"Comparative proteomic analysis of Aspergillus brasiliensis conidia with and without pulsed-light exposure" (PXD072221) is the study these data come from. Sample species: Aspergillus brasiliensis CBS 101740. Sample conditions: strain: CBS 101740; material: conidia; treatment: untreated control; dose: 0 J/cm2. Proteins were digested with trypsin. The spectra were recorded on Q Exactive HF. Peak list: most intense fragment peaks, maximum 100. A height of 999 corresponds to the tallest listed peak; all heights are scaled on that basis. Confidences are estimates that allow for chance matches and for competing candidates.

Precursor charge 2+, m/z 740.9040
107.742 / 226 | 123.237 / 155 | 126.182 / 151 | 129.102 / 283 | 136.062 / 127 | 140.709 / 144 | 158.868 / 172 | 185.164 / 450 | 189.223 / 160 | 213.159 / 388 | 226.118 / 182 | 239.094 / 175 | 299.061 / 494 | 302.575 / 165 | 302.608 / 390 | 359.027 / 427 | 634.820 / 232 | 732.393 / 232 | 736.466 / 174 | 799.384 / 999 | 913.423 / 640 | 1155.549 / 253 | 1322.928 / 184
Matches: {"LVLNKNPENFHR": "probable"}
Mods: none | Formula: C66H105N21O18 | Monoisotopic mass: 1479.7946 Da | Precursor mass error: -0.8 ppm | Backbone bonds with an ion: 4 of 11 | Source protein: Catalase core domain-containing protein (ASPBRDRAFT_208500, A0A1L9UDN4)
Marked peaks: 185.164 (a2), 213.159 (b2), 634.820 (y10++), 732.393 (precursor-NH3++), 799.384 (y6), 913.423 (y7), 1155.549 (y9)